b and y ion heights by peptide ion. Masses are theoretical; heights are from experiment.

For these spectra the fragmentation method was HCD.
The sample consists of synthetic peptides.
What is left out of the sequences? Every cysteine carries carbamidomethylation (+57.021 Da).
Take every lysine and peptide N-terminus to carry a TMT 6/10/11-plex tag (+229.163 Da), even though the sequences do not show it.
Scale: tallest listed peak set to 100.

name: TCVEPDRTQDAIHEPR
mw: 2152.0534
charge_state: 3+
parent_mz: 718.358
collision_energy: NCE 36
mass_to_charge: [175.119,269.640,272.172,331.218,401.214,491.249,538.273,544.274,590.317,611.818,651.357,658.827,716.340,717.858,719.360,722.394,751.859,808.401,837.421,876.930,911.929,931.439,941.452,965.480,989.978,1066.528,1431.674,1615.795]
I: [24,2,100,7,3,6,5,5,7,19,3,4,42,95,35,27,17,17,6,24,5,13,42,4,5,7,3,4]
annotation: ["y1","y4^2","y2","b1","y3","b2","y4","b7^2","b3","y10^2","y5","b9^2","b10^2","y12^2","b4","y6","b11^2","b12^2","y7","b13^2","y15^2","b6","b14^2","y8","b15^2","y9","b10","b12"]

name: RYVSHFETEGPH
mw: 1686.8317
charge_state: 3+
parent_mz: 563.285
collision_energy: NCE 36
mass_to_charge: [156.077,193.639,253.130,310.151,324.705,368.221,386.271,436.751,439.194,477.209,510.285,540.241,574.806,625.330,648.403,669.284,689.851,718.362,735.435,766.888,816.352,872.494]
I: [83,5,33,32,3,3,4,56,3,2,28,12,70,22,5,9,41,100,7,9,12,10]
annotation: ["y1","b1^2","y2","y3","b3^2","b4^2","b1","b5^2","y4","y8^2","b6^2","y5","b7^2","b8^2","b3","y6","b9^2","b10^2","b4","b11^2","y7","b5"]

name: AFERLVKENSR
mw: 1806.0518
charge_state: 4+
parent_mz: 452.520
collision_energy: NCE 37
mass_to_charge: [175.119,262.151,301.207,367.213,376.194,410.921,423.755,431.751,434.948,448.276,453.935,473.290,477.962,481.285,502.958,505.237,515.977,537.827,544.987,577.318]
I: [100,8,31,31,23,54,4,58,12,73,4,8,31,81,12,15,31,81,69,38]
annotation: ["y1","y2","b1","b4^2","y3","y8^3","b5^2","y5^2","b7^3","b2","y9^3","b6^2","b8^3","y6^2","y10^3","y4","b9^3","y7^2","b10^3","b3"]

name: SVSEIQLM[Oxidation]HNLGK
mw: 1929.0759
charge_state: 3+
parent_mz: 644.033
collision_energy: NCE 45
mass_to_charge: [317.202,376.276,399.245,416.271,433.297,503.303,546.381,632.345,660.424,745.429,797.483,873.488,986.572]
I: [13,19,2,15,38,19,24,100,26,41,7,38,8]
annotation: ["b1","y1","y5^2","b2","y2","b3","y3","b4","y4","b5","y5","b6","b7"]

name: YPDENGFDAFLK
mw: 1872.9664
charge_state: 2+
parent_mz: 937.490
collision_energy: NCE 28
mass_to_charge: [376.276,393.234,489.360,490.286,605.313,636.428,707.465,734.356,741.377,822.492,848.399,905.420,969.561,1026.582,1140.625,1167.516,1238.553,1269.668,1384.695,1385.621,1481.747,1498.705]
I: [34,100,15,1,46,10,50,10,22,7,5,4,3,6,7,28,4,20,2,5,40,6]
annotation: ["y1","b1","y2","b2","b3","y3","y4","b4","y11^2","y5","b5","b6","y6","y7","y8","b8","b9","y9","y10","b10","y11","b11"]

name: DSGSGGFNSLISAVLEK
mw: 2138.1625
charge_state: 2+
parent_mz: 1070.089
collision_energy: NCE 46
mass_to_charge: [345.197,376.276,432.229,489.251,505.318,576.283,618.402,633.304,690.326,717.471,837.394,875.540,951.437,1038.469,1151.553]
I: [100,82,47,26,25,38,29,36,75,8,43,12,59,38,10]
annotation: ["b1","y1","b2","b3","y2","b4","y3","b5","b6","y4","b7","y6","b8","b9","b10"]

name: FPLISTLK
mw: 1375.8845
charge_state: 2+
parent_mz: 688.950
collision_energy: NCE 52
mass_to_charge: [376.276,377.239,474.291,489.360,587.375,590.407,677.440,700.460,787.492,790.524,903.608,1000.660]
I: [61,100,25,23,25,13,23,6,3,7,2,2]
annotation: ["y1","b1","b2","y2","b3","y3","y4","b4","b5","y5","y6","y7"]